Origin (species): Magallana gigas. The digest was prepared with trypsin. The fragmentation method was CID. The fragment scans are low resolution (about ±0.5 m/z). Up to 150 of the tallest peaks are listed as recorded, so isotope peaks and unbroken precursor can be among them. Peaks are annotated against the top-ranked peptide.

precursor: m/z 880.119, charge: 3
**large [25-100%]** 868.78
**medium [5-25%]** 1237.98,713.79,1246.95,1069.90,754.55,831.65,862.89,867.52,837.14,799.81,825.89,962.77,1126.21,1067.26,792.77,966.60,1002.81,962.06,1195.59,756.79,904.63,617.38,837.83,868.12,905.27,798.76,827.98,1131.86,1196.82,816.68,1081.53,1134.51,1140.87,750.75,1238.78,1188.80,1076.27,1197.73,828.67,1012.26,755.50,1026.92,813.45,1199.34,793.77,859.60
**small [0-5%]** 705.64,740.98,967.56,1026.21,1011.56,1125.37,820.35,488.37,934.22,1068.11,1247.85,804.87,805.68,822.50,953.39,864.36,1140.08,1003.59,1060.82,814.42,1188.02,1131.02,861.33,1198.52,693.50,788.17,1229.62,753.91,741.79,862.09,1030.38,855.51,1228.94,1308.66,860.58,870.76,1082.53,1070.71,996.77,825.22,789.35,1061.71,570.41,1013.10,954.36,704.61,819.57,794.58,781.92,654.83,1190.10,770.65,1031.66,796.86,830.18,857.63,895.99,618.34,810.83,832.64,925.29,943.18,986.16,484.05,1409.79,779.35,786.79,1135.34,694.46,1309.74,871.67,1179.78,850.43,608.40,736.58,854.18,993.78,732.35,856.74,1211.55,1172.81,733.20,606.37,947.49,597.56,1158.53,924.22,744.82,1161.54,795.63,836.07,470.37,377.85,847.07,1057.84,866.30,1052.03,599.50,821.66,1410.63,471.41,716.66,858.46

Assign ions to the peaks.
488.37 is y4 | 617.38 is y5 | 618.34 is y5 isotope | 740.98 is y13 2+ | 754.55 is y6 | 755.50 is y6 isotope | 756.79 is y20 3+ | 799.81 is y21 3+ | 813.45 is b7-H2O | 837.14 is b15 2+ | 867.52 is y7 | 868.78 is y15 2+ | 904.63 is y16 2+ | 962.06 is y17 2+ | 966.60 is y8 | 967.56 is y8 isotope | 1002.81 is b18-H2O 2+ | 1067.26 is b19-H2O 2+ | 1069.90 is y19 2+ | 1081.53 is y9 | 1082.53 is y9 isotope | 1195.59 is y10 | 1229.62 is b11 | 1246.95 is b22 2+ | 1308.66 is y11 | 1309.74 is y11 isotope | 1409.79 is y12 | 1410.63 is y12 isotope

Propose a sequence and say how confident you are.
ELEESKDAQKATLNDVLHEQNVK
Conf.: very strong
Other contenders: nothing close

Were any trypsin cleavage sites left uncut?
2, after K6 and K10.

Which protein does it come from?
Radixin (CGI_10017309, K1PUJ1), residues 539 to 561; number of other genes with the same peptide: 9.

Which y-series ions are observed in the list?
y4, y5, y6, y7, y8, y9, y10, y11, y12, y13, y15, y16, y17, y19, y20 and y21.

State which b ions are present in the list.
b11, b15 and b22.